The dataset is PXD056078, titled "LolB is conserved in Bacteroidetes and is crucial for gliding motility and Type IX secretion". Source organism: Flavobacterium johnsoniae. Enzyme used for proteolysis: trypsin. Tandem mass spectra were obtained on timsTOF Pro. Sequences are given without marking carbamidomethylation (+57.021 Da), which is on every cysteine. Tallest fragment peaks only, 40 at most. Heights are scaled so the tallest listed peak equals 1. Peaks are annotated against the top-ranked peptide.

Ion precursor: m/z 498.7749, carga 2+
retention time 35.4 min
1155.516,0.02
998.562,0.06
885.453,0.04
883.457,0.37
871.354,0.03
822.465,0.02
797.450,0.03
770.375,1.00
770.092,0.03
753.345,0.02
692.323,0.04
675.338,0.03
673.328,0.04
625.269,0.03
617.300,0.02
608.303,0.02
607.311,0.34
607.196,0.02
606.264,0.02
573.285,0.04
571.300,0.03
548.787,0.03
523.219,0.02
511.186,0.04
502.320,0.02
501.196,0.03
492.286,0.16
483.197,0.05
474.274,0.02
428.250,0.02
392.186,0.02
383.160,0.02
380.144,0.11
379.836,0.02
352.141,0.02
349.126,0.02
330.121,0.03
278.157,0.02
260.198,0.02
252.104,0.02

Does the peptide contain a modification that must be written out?
No, there is none to report.

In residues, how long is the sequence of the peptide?
Its length is 8 residues.

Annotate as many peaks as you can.
260.20 → y2
380.14 → int YDT
474.27 → y4-H2O
492.29 → y4
511.19 → int YDTM
607.31 → y5
753.35 → y6-NH3
770.38 → y6
883.46 → y7

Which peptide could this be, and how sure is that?
* LLYDTMIK [confident]

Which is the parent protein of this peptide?
Cytochrome c domain-containing protein (SAMN05444388_10530, A0A1M5NKY4), residues 59 to 66.

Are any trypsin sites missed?
No, none.

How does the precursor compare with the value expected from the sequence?
Against the calculated m/z of 498.7754, the error is -0.9 ppm.

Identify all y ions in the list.
y2, y4, y5, y6 and y7.